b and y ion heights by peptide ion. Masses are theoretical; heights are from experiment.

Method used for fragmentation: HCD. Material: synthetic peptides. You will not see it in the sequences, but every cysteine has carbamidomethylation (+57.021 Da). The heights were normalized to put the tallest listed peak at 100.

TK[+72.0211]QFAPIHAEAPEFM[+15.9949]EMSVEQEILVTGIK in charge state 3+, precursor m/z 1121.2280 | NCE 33
1. 147.113 [100%] = y1
2. 302.171 [67%] = b2
3. 418.266 [48%] = y4
4. 517.334 [36%] = y5
5. 577.298 [22%] = b4
6. 630.419 [24%] = y6
7. 648.335 [19%] = b5
8. 743.503 [34%] = y7
9. 1129.646 [36%] = y10
10. 1195.611 [28%] = b10
11. 1266.648 [49%] = b11
12. 1363.700 [96%] = b12

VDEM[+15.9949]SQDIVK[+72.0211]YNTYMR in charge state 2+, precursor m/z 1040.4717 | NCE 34
1. 175.119 [33%] = y1
2. 215.103 [29%] = b2
3. 306.159 [15%] = y2
4. 344.145 [40%] = b3
5. 469.223 [16%] = y3
6. 491.181 [16%] = b4
7. 570.270 [17%] = y4
8. 684.313 [37%] = y5
9. 706.271 [4%] = b6
10. 821.298 [12%] = b7
11. 847.377 [80%] = y6
12. 934.382 [4%] = b8
13. 1047.493 [100%] = y7
14. 1146.561 [88%] = y8
15. 1259.645 [36%] = y9
16. 1374.672 [44%] = y10
17. 1502.731 [16%] = y11
18. 1589.763 [34%] = y12

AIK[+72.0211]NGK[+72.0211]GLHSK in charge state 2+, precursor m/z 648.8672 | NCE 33
1. 147.113 [7%] = y1
2. 185.128 [18%] = b2
3. 234.145 [26%] = y2
4. 371.204 [34%] = y3
5. 385.245 [29%] = b3
6. 399.727 [1%] = y7++
7. 456.749 [1%] = y8++
8. 484.288 [5%] = y4
9. 499.287 [3%] = b4
10. 541.309 [30%] = y5
11. 556.309 [3%] = b5
12. 556.807 [55%] = y9++
13. 613.349 [10%] = y10++
14. 741.425 [12%] = y6
15. 756.425 [1%] = b6
16. 798.447 [58%] = y7
17. 813.446 [1%] = b7
18. 912.490 [100%] = y8
19. 926.531 [1%] = b8
20. 1063.589 [7%] = b9
21. 1112.606 [78%] = y9
22. 1150.621 [2%] = b10
23. 1225.690 [1%] = y10

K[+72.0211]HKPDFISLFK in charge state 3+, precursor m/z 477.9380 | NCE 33
1. 147.113 [71%] = y1
2. 233.642 [3%] = b3++
3. 294.181 [92%] = y2
4. 338.182 [100%] = b2
5. 339.682 [41%] = b5++
6. 407.265 [16%] = y3
7. 413.216 [30%] = b6++
8. 466.277 [28%] = b3
9. 469.758 [10%] = b7++
10. 483.768 [6%] = y8++
11. 494.297 [86%] = y4
12. 513.274 [26%] = b8++
13. 547.816 [9%] = y9++
14. 607.381 [28%] = y5
15. 616.345 [12%] = y10++
16. 678.357 [20%] = b5
17. 754.450 [17%] = y6
18. 825.425 [32%] = b6
19. 869.477 [12%] = y7
20. 938.509 [5%] = b7
21. 966.529 [24%] = y8
22. 1025.542 [18%] = b8
23. 1138.625 [5%] = b9

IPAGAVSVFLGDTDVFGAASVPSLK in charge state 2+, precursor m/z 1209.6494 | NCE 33
1. 147.113 [10%] = y1
2. 211.144 [13%] = b2
3. 260.197 [10%] = y2
4. 282.181 [5%] = b3
5. 339.203 [5%] = b4
6. 347.229 [6%] = y3
7. 410.240 [21%] = b5
8. 444.282 [100%] = y4
9. 509.308 [21%] = b6
10. 543.350 [10%] = y5
11. 596.340 [7%] = b7
12. 630.382 [11%] = y6
13. 695.409 [10%] = b8
14. 701.419 [9%] = y7
15. 772.456 [4%] = y8
16. 829.478 [15%] = y9
17. 842.477 [11%] = b9
18. 955.561 [4%] = b10
19. 976.546 [13%] = y10
20. 1075.615 [4%] = y11
21. 1127.609 [3%] = b12
22. 1190.642 [5%] = y12
23. 1291.689 [5%] = y13
24. 1343.684 [7%] = b14
25. 1463.738 [12%] = y15
26. 1576.822 [6%] = y16
27. 1723.890 [12%] = y17
28. 1909.991 [5%] = y19

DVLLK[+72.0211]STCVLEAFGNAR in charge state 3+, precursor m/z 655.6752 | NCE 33
1. 175.119 [14%] = y1
2. 215.103 [41%] = b2
3. 246.156 [5%] = y2
4. 282.648 [5%] = y5++
5. 328.187 [39%] = b3
6. 360.199 [7%] = y3
7. 417.220 [67%] = y4
8. 441.271 [16%] = b4
9. 564.289 [74%] = y5
10. 635.326 [87%] = y6
11. 641.387 [18%] = b5
12. 665.850 [2%] = b11++
13. 728.419 [10%] = b6
14. 764.369 [100%] = y7
15. 877.453 [59%] = y8
16. 976.521 [12%] = y9

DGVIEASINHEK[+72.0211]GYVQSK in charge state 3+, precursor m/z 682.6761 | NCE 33
1. 147.113 [20%] = y1
2. 173.056 [39%] = b2
3. 181.605 [10%] = y3++
4. 234.145 [42%] = y2
5. 272.124 [100%] = b3
6. 362.203 [24%] = y3
7. 385.208 [9%] = b4
8. 461.272 [14%] = y4
9. 514.251 [3%] = b5
10. 574.291 [13%] = y9++
11. 631.312 [20%] = y10++
12. 681.357 [21%] = y6
13. 683.336 [4%] = b12++
14. 687.854 [9%] = y11++
15. 731.370 [23%] = y12++
16. 766.889 [52%] = y13++
17. 831.410 [55%] = y14++
18. 881.473 [18%] = y7
19. 887.952 [47%] = y15++
20. 1010.515 [18%] = y8
21. 1147.574 [23%] = y9
22. 1261.617 [19%] = y10
23. 1461.733 [3%] = y12
24. 1532.770 [3%] = y13